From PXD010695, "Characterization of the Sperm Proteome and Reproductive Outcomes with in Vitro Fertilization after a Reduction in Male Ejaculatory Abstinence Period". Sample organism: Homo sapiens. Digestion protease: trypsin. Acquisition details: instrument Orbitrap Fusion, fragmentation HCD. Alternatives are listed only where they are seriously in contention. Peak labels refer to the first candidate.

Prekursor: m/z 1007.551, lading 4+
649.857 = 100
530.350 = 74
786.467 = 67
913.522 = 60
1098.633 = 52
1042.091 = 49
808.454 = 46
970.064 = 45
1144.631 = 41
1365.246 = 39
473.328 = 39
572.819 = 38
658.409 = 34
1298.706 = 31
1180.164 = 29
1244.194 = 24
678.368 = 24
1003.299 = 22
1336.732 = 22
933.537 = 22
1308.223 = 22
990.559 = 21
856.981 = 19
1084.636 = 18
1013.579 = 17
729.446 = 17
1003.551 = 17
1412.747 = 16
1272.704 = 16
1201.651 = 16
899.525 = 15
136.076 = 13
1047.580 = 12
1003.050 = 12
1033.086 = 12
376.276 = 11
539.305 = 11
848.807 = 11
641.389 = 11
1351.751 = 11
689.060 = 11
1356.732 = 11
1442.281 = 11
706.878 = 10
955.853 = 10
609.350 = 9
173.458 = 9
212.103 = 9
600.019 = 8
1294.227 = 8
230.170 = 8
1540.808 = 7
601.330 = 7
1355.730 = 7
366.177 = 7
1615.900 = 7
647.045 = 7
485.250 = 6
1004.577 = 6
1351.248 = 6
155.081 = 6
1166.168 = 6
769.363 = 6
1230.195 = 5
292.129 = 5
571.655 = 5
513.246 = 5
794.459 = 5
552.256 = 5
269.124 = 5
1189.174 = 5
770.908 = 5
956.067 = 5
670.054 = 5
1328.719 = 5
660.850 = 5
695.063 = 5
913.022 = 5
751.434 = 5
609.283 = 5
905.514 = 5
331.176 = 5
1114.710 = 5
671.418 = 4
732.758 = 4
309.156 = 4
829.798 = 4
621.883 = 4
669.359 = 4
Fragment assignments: 136.08 (imm. Y), 155.08 (int GP), 212.10 (int NP), 230.17 (whole tag), 269.12 (int GGPG), 292.13 (int YQ), 309.16 (int GPGP), 366.18 (int PGPGG), 376.28 (y1), 473.33 (y2), 513.25 (int PGPGGF), 530.35 (y3), 539.31 (b9³⁺), 571.66 (b10³⁺), 572.82 (y10²⁺), 601.33 (y11²⁺), 609.35 (b11³⁺), 621.88 (b6²⁺), 647.05 (b12³⁺), 649.86 (y12²⁺), 658.41 (y4), 671.42 (b7²⁺), 678.37 (y13²⁺), 695.06 (b14³⁺), 706.88 (y14²⁺), 729.45 (y5), 732.76 (b15³⁺), 751.43 (b8²⁺), 770.91 (y16²⁺), 786.47 (y6), 808.45 (b9²⁺), 829.80 (b17³⁺), 848.81 (b18³⁺), 856.98 (b10²⁺), 913.52 (b11²⁺), 933.54 (y7), 970.06 (b12²⁺), 990.56 (y8), 1003.05 (parent-H2O⁴⁺), 1003.30 (parent-NH3⁴⁺), 1003.55 (parent-NH3⁴⁺ isotope), 1004.58 (b13-H2O²⁺), 1013.58 (b13²⁺), 1033.09 (b14-H2O²⁺), 1042.09 (b14²⁺), 1047.58 (y9), 1098.63 (b15²⁺), 1144.63 (y10), 1180.16 (b16²⁺), 1201.65 (y11), 1244.19 (b17²⁺), 1272.70 (b18²⁺), 1298.71 (y12), 1308.22 (b19²⁺), 1336.73 (b20²⁺), 1355.73 (y13), 1356.73 (b21-NH3²⁺), 1365.25 (b21²⁺), 1412.75 (y14), 1442.28 (b23²⁺), 1540.81 (y16), 1615.90 (b9)
First choice: (+229.16)-RK(+229.16)ELEQVC(+57.02)NPIISGLYQGAGGPGPGGFGAQGPK(+229.16), 99%
Modifications: a TMT 6/10/11-plex tag on the N-terminus, a TMT 6/10/11-plex tag on K2, carbamidomethylation on C8 and a TMT 6/10/11-plex tag on K33 | Molecular formula: C170[13C]12H291N46[15N]3O51S | Calculated mass: 4026.1718 Da | Share of listed intensity explained: 87% | Bond coverage: 27 of 32 | Protein's organism: Homo sapiens | Measured neutral mass: 4026.175 Da | Order not shown by the fragments: R1-Q6